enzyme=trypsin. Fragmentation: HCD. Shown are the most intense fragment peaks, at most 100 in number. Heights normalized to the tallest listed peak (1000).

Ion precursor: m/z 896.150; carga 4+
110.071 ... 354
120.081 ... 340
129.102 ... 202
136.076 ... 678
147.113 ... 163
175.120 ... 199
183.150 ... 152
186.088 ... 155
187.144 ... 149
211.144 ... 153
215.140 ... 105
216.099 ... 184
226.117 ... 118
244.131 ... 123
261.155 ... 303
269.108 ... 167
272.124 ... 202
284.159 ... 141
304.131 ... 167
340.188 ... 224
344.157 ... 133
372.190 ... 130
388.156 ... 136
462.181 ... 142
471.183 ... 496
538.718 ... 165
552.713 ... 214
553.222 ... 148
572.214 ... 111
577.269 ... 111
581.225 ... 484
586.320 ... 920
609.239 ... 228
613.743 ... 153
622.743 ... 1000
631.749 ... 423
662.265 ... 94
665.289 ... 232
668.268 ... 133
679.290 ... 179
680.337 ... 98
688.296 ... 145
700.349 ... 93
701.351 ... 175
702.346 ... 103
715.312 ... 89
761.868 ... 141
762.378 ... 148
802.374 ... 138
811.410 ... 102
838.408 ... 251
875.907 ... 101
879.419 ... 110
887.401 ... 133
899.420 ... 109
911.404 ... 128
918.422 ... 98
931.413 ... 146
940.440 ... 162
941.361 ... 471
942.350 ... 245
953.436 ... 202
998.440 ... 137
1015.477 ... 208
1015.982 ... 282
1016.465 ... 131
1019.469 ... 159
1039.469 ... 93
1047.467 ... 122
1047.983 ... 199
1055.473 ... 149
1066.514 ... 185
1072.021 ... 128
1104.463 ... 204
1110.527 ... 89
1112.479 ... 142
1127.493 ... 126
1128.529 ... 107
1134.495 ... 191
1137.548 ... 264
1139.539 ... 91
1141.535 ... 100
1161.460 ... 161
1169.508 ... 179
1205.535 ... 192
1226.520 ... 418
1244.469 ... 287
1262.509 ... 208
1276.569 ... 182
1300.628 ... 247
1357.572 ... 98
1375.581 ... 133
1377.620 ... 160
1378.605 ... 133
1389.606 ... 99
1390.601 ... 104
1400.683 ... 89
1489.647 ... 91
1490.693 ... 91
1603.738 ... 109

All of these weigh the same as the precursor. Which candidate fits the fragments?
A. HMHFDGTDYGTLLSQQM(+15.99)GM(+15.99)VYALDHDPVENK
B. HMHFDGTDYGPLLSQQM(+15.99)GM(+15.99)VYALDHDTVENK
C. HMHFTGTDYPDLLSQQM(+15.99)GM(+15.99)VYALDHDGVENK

(A)

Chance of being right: 99%
Peak labels:
y1+: 147.113
y2+: 261.155
y5+: 586.320
y6+: 701.351
y7+: 838.408
y8+: 953.436
y9+: 1066.514
y10+: 1137.548
y11+: 1300.628
y12++: 700.349
y14+: 1603.738
y14++: 802.374
y15++: 875.907
y18++: 1047.467
y24++: 1378.605
b2+: 269.108
b5+: 668.268
b8+: 941.361
b8++: 471.183
b9++: 552.713
b10+: 1161.460
b10++: 581.225
b11+: 1262.509
b11++: 631.749
b12+: 1375.581
b12++: 688.296
b18+++: 679.290
y1-H2O+: 129.102
y2-NH3+: 244.131
y3-H2O+: 372.190
y16-NH3++: 931.413
y18-CH4SO++: 1015.477
b3-H2O+: 388.156
b8-H2O++: 462.181
b10-H2O++: 572.214
b11-H2O+: 1244.469
b11-H2O++: 622.743
b12-H2O+: 1357.572
b26-H2O++: 1489.647
int. TL-CO: 187.144
int. TL: 215.140
int. SQ: 216.099
int. GM(+15.99)V: 304.131
int. SQQ: 344.157
immonium H: 110.071
immonium F: 120.081
immonium Y: 136.076
y18-CH4SO++ 13C: 1015.982